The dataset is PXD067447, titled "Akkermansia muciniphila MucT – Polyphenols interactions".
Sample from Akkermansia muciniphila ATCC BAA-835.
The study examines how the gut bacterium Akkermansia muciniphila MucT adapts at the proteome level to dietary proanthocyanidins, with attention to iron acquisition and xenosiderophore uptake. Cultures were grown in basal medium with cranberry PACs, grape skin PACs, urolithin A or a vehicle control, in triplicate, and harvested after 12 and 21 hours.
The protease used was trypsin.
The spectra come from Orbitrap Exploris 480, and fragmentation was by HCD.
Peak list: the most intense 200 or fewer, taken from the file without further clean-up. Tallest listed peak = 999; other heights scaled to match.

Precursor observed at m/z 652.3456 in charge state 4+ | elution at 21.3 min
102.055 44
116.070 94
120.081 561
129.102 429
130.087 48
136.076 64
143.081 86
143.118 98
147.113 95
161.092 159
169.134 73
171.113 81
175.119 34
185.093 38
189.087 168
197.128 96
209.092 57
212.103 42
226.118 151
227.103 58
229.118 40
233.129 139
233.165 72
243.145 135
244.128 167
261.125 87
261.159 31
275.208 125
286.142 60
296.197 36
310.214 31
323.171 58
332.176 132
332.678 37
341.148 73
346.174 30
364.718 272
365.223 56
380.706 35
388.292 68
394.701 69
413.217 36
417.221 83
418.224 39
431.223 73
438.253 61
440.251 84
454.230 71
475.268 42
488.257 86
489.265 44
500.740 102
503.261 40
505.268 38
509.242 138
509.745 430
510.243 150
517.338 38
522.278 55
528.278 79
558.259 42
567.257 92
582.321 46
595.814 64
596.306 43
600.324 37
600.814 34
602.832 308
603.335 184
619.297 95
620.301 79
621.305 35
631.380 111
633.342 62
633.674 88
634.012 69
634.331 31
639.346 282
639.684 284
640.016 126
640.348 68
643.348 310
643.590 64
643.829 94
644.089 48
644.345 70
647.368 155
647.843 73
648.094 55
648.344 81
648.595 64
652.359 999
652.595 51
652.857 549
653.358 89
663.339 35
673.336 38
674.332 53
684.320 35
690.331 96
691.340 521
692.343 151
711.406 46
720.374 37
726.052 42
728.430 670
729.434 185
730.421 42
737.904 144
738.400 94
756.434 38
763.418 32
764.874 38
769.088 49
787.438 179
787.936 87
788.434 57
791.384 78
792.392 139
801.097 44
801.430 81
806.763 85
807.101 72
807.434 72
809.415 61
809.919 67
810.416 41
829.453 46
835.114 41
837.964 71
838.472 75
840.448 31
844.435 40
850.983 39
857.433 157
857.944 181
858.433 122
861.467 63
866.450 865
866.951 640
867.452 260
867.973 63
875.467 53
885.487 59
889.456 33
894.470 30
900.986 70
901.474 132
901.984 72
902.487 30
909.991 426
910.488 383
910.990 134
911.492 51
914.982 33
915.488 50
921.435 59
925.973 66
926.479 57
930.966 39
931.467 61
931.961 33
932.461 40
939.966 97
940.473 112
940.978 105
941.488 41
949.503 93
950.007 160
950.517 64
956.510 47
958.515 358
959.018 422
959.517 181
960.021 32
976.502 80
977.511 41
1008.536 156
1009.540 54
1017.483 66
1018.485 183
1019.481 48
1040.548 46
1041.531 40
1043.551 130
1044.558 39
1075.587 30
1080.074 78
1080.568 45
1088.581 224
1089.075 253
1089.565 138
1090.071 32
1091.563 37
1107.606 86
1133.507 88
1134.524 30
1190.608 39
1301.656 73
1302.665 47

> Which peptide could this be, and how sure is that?
1. STNKPYPSGTVLRDTNFPNEIKK: 99%

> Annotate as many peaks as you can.
102.055 = imm(E), 120.081 = imm(F), 129.102 = y1-H2O, 130.087 = y1-NH3, 136.076 = imm(Y), 147.113 = y1, 161.092 = a2, 185.093 = int. PS, 189.087 = b2, 212.103 = int. PN, 233.129 = int. PY-CO, 243.145 = int. NK, 261.125 = int. PY, 275.208 = y2, 341.148 = int. PNE, 346.174 = b6++, 364.718 = y6++, 365.223 = y6++ isotope, 388.292 = y3, 394.701 = b7++, 413.217 = b4-H2O, 431.223 = b4, 438.253 = y7++, 454.230 = int. PNEI, 503.261 = int. NKPY, 517.338 = y4, 528.278 = b5, 582.321 = int. PNEIK, 631.380 = y5, 639.346 = y17+++, 639.684 = y17+++ isotope, 640.016 = y17+++ 2nd isotope, 640.348 = y17+++ 3rd isotope, 647.843 = precursor-H2O++++, 648.094 = precursor-NH3++++, 648.344 = precursor-NH3++++ isotope, 648.595 = precursor-NH3++++ 2nd isotope, 673.336 = b6-H2O, 691.340 = b6, 692.343 = b6 isotope, 711.406 = y6-NH3, 726.052 = y19+++, 728.430 = y6, 729.434 = y6 isotope, 737.904 = y12++, 738.400 = y12++ isotope, 787.438 = y13++, 787.936 = y13++ isotope, 788.434 = y13++ 2nd isotope, 806.763 = y21+++, 807.101 = y21+++ isotope, 807.434 = y21+++ 2nd isotope, 809.415 = b15++, 809.919 = b15++ isotope, 810.416 = b15++ 2nd isotope, 829.453 = y14-NH3++, 837.964 = y14++, 838.472 = y14++ isotope, 840.448 = y22+++, 857.433 = b16-H2O++, 900.986 = y16-H2O++, 901.474 = y16-NH3++, 909.991 = y16++, 910.488 = y16++ isotope, 910.990 = y16++ 2nd isotope, 911.492 = y16++ 3rd isotope, 930.966 = b17-H2O++, 931.467 = b17-H2O++ isotope, 931.961 = b17-H2O++ 2nd isotope, 932.461 = b17-H2O++ 3rd isotope, 939.966 = b17++, 940.473 = b17++ isotope, 940.978 = b17++ 2nd isotope, 941.488 = b17++ 3rd isotope, 949.503 = y17-H2O++, 950.007 = y17-NH3++, 950.517 = y17-NH3++ isotope, 958.515 = y17++, 959.018 = y17++ isotope, 959.517 = y17++ 2nd isotope, 960.021 = y17++ 3rd isotope, 1088.581 = y19++, 1089.075 = y19++ isotope
Likely interfering peptide: GIDPETAMAGANR (2+), giving 171.113 = b2, 175.119 = y1, 286.142 = b3, 417.221 = y4, 488.257 = y5, 619.297 = y6, 684.320 = b7, 690.331 = y7, 791.384 = y8, 1017.483 = y10